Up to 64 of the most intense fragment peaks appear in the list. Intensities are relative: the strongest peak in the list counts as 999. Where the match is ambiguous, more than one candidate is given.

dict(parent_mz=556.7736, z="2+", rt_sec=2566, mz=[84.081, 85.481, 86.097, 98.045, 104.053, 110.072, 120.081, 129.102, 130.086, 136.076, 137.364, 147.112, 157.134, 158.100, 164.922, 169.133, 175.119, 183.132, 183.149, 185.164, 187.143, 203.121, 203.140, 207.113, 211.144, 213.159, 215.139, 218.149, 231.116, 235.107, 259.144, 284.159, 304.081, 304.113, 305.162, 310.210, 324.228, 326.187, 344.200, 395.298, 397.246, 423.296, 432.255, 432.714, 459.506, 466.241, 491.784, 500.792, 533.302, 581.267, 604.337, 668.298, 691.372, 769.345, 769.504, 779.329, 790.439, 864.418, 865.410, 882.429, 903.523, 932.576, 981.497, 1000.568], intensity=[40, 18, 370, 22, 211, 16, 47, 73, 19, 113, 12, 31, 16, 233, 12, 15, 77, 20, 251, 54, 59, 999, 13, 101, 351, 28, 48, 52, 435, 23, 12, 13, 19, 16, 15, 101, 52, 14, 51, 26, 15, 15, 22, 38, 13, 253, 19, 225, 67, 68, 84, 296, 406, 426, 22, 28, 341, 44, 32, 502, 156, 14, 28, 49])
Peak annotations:
175.119	y1
466.241	y4
581.267	y5
668.298	y6
769.345	y7
882.429	y8
981.497	y9
231.116	b2
344.200	b3
305.162	y2-NH3
864.418	y8-H2O
865.410	y8-NH3
432.714	y8-H2O++
326.187	b3-H2O
203.121	a2
185.164	internal VL-CO
187.143	internal LT-CO
207.113	internal SF-CO
213.159	internal VL
215.139	internal LT
235.107	internal SF
304.113	internal TSD
86.097	immonium L/I
104.053	immonium M
120.081	immonium F
Assignment: MVLTSDGSFR
Match confidence: secure, 99%
Modified residues: none | Formula: C47H77N13O16S | Calculated monoisotopic mass: 1111.5332 Da | Precursor error: -0.5 ppm | Explained intensity: 58% | Bonds covered: 7 of 9 | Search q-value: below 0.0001 | Neutral mass: 1111.533 Da
Apparently also in the isolation window: IPLVSATGSIR, charge 2, m/z 557.34; its peaks: b2 211.144, b3 324.228, b4 423.296, y4 432.255, y5 533.302, y6 604.337, y7 691.372, y8 790.439, y9 903.523

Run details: organism=Maribacter sp. MAR_2009_72. The sample: strain: MAR_2009_72 (DSM 29384); material: cells; medium: HaHa_100V with 0.3 g/L casamino acids; treatment: galactose; dose: 2 g/L; time: harvest at OD600 0.25. The proteins were cleaved with trypsin. MS/MS on Q Exactive HF, fragmentation by HCD.